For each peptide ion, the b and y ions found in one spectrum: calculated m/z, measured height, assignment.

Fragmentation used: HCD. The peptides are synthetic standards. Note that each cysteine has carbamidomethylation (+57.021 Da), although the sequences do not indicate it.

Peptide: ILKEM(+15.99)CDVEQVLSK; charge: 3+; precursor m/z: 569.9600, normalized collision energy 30
```
<147.1128, 29> y1,
<227.1754, 24> b2,
<234.1448, 47> y2,
<347.2289, 43> y3,
<446.2973, 20> y4,
<453.7066, 22> b7 2+,
<484.3130, 3> b4,
<574.3559, 22> y5,
<631.3484, 3> b5,
<703.3985, 64> y6,
<741.3524, 90> y12 2+,
<797.8944, 100> y13 2+,
<802.4669, 20> y7,
<906.4059, 21> b7,
<917.4938, 9> y8,
<1005.4744, 4> b8,
<1077.5245, 6> y9,
<1353.6025, 3> y11
```

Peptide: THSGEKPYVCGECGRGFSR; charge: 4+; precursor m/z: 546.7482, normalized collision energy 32
```
<175.1190, 11> y1,
<239.1139, 52> b2,
<326.1459, 4> b3,
<369.1825, 4> b7 2+,
<409.2194, 4> y3,
<420.2007, 10> y7 2+,
<466.2408, 4> y4,
<512.2100, 5> b5,
<513.2327, 17> y9 2+,
<515.5626, 18> y13 3+,
<558.2609, 11> y14 3+,
<593.2480, 49> y10 2+,
<620.2823, 9> y16 3+,
<640.3049, 8> b6,
<642.7822, 47> y11 2+,
<649.2930, 70> y17 3+,
<724.3139, 25> y12 2+,
<772.8403, 100> y13 2+,
<836.8878, 4> y14 2+
```

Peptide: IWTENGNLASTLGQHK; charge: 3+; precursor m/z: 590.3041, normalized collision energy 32
```
<147.1128, 9> y1,
<284.1717, 30> y2,
<291.6715, 3> y5 2+,
<300.1707, 50> b2,
<342.1954, 2> y6 2+,
<385.7114, 12> y7 2+,
<401.2183, 6> b3,
<412.2303, 5> y3,
<421.2299, 7> y8 2+,
<469.2518, 49> y4,
<477.7720, 4> y9 2+,
<530.2609, 2> b4,
<534.7935, 3> y10 2+,
<563.3042, 10> y11 2+,
<582.3358, 27> y5,
<620.3256, 27> y12 2+,
<644.3038, 2> b5,
<683.3835, 30> y6,
<684.8469, 13> y13 2+,
<701.3253, 5> b6,
<735.3708, 77> y14 2+,
<770.4155, 100> y7,
<815.3682, 17> b7,
<828.4105, 23> y15 2+,
<841.4526, 88> y8,
<928.4523, 6> b8,
<954.5367, 23> y9,
<999.4894, 2> b9,
<1068.5796, 10> y10,
<1125.6011, 14> y11,
<1239.6440, 13> y12,
<1368.6866, 3> y13
```

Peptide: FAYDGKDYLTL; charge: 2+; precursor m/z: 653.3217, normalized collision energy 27
```
<132.1019, 23> y1,
<219.1128, 81> b2,
<233.1496, 100> y2,
<346.2336, 2> y3,
<382.1761, 9> b3,
<399.1768, 1> b7 2+,
<480.7085, 3> b8 2+,
<497.2031, 11> b4,
<509.2970, 1> y4,
<537.2505, 5> b9 2+,
<544.2689, 8> y9 2+,
<554.2245, 2> b5,
<579.7875, 1> y10 2+,
<587.7744, 13> b10 2+,
<624.3239, 1> y5,
<682.3195, 6> b6,
<752.4189, 3> y6,
<797.3464, 7> b7,
<809.4404, 22> y7,
<924.4673, 36> y8,
<960.4098, 26> b8,
<1073.4939, 52> b9,
<1087.5306, 65> y9,
<1158.5677, 13> y10,
<1174.5415, 11> b10
```

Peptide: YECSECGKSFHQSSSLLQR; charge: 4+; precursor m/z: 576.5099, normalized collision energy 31
```
<175.1190, 5> y1,
<293.1132, 31> b2,
<303.1775, 7> y2,
<416.2616, 10> y3,
<459.7538, 3> y8 2+,
<492.2635, 6> y13 3+,
<528.2833, 12> y9 2+,
<545.6071, 8> y14 3+,
<616.3777, 9> y5,
<617.6320, 17> y16 3+,
<645.3335, 8> y11 2+,
<670.9755, 100> y17 3+,
<703.4097, 14> y6,
<713.9897, 19> y18 3+,
<737.8917, 10> y13 2+,
<790.4418, 32> y7,
<817.9070, 12> y14 2+,
<882.4283, 6> y15 2+,
<918.5003, 13> y8,
<925.9443, 9> y16 2+,
<1055.5592, 3> y9
```

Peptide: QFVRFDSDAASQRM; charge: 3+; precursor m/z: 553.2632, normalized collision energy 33
```
<150.0583, 22> y1,
<261.1287, 8> y4 2+,
<306.1594, 7> y2,
<339.6897, 5> b5 2+,
<434.2180, 17> y3,
<498.2327, 4> b8 2+,
<521.2501, 100> y4,
<592.2872, 71> y5,
<642.2935, 11> y11 2+,
<663.3243, 48> y6,
<691.8277, 44> y12 2+,
<765.3619, 21> y13 2+,
<778.3512, 13> y7,
<865.3832, 11> y8,
<880.4312, 11> b7,
<980.4102, 5> y9,
<995.4581, 15> b8
```

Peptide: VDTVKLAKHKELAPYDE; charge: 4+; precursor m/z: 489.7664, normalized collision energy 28
```
<148.0604, 100> y1,
<215.1026, 19> b2,
<263.0874, 48> y2,
<316.1503, 6> b3,
<415.2187, 2> b4,
<417.2469, 8> b11 3+,
<454.9417, 5> b12 3+,
<478.6207, 25> b13 3+,
<496.7980, 1> b9 2+,
<510.9716, 76> b14 3+,
<523.2035, 3> y4,
<560.8455, 1> b10 2+,
<565.3260, 30> b15 3+,
<603.6683, 90> b16 3+,
<619.6633, 4> y16 3+,
<656.3978, 2> b6,
<681.9088, 6> b12 2+,
<717.4274, 57> b13 2+,
<727.4349, 4> b7,
<765.9537, 2> b14 2+,
<847.4854, 5> b15 2+
```

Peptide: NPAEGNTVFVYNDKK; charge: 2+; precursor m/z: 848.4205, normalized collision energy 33
```
<147.1128, 34> y1,
<212.1030, 100> b2,
<275.2078, 51> y2,
<283.1401, 45> b3,
<390.2347, 12> y3,
<412.1827, 28> b4,
<469.2041, 12> b5,
<504.2776, 53> y4,
<667.3409, 72> y5,
<766.4094, 44> y6,
<783.3632, 10> b8,
<791.3990, 19> y14 2+,
<913.4778, 83> y7,
<1012.5462, 44> y8,
<1113.5939, 17> y9,
<1227.6368, 11> y10,
<1284.6583, 91> y11,
<1413.7009, 47> y12
```

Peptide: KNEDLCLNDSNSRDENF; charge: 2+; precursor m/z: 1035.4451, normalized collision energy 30
```
<243.1452, 24> b2,
<280.1292, 7> y2,
<372.1878, 32> b3,
<487.2147, 84> b4,
<494.2318, 3> b8 2+,
<600.2988, 46> b5,
<680.2998, 9> y5,
<760.3294, 27> b6,
<767.3318, 25> y6,
<773.8494, 15> b13 2+,
<831.3629, 42> b14 2+,
<873.4135, 29> b7,
<881.3748, 18> y7,
<895.8842, 41> b15 2+,
<952.9056, 50> b16 2+,
<968.4068, 100> y8,
<971.3976, 7> y16 2+,
<987.4564, 13> b8,
<1083.4337, 38> y9,
<1102.4834, 42> b9,
<1197.4767, 75> y10,
<1303.5583, 5> b11,
<1310.5608, 42> y11,
<1470.5914, 29> y12,
<1583.6754, 7> y13
```

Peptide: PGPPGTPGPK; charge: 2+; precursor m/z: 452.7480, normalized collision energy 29
```
<147.1128, 1> y1,
<155.0815, 15> b2,
<244.1656, 1> y2,
<252.1343, 3> b3,
<301.1870, 1> y3,
<327.1845, 5> y7 2+,
<349.1870, 1> b4,
<375.7109, 100> y8 2+,
<398.2398, 5> y4,
<404.2216, 4> y9 2+,
<406.2085, 1> b5,
<499.2875, 1> y5,
<507.2562, 2> b6,
<556.3090, 4> y6,
<653.3617, 29> y7,
<661.3304, 1> b8,
<750.4145, 9> y8,
<807.4359, 21> y9
```